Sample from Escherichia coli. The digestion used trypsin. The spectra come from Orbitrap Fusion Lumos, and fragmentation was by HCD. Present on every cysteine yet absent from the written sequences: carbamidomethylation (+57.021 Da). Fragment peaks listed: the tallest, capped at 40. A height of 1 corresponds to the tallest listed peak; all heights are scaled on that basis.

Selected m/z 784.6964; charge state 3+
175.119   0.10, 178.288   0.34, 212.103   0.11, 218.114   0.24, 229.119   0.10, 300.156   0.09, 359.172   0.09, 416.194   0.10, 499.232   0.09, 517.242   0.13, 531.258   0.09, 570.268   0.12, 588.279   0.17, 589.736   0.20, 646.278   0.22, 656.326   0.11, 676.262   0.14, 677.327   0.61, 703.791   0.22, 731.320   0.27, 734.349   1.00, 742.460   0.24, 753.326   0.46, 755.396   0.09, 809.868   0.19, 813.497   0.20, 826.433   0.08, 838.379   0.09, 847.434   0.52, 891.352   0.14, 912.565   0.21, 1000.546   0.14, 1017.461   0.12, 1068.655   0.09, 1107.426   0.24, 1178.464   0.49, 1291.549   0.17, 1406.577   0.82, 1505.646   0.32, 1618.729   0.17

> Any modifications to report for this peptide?
The answer is no.

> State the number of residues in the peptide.
21 residues long.

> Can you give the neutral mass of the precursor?
By the relation M = (m/z − 1.00728) × 3, M is 2351.067 Da.

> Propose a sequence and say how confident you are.
WGVDCICTDAIDVIGPNFTAQ (confident)

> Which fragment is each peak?
212.103 PN internal; 218.114 y2; 229.119 ID internal; 300.156 DAI internal; 359.172 PNF internal; 416.194 GPNF internal; 531.258 PNFTA internal; 677.327 y6; 731.320 b6; 734.349 y7; 847.434 y8; 891.352 b7; 1107.426 b9; 1178.464 b10; 1291.549 b11; 1406.577 b12; 1505.646 b13; 1618.729 b14